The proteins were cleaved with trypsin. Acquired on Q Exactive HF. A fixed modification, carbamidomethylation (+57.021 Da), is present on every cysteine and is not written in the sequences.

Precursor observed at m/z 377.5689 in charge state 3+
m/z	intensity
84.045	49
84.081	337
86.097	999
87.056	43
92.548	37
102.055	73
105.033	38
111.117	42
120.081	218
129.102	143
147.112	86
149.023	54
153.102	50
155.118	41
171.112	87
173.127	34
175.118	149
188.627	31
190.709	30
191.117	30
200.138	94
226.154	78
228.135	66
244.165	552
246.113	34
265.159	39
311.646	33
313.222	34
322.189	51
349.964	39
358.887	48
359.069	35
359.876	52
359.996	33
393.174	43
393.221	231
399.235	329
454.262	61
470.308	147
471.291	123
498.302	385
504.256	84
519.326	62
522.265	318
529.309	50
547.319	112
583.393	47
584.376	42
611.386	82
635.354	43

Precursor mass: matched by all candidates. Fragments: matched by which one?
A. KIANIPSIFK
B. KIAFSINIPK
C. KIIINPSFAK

KIAFSINIPK, listed as B.

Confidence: 0.99
Peak annotations: {"86.097": "imm L/I", "244.165": "y2", "84.081": "imm K-NH3", "120.081": "imm F", "129.102": "y1-H2O", "471.291": "y4", "547.319": "b5", "147.112": "y1", "226.154": "y2-H2O", "519.326": "a5", "454.262": "y4-NH3", "322.189": "b6-NH3 2+", "529.309": "b5-H2O", "87.056": "imm N", "584.376": "y5", "265.159": "b5-H2O 2+", "313.222": "b3"}
Likely co-fragmented peptide: RLEVLEAFR, charge 3, m/z 378.22; its peaks: y1 175.118, y3 393.221, b3 399.235, b4 498.302, y4 522.265, b5 611.386, y5 635.354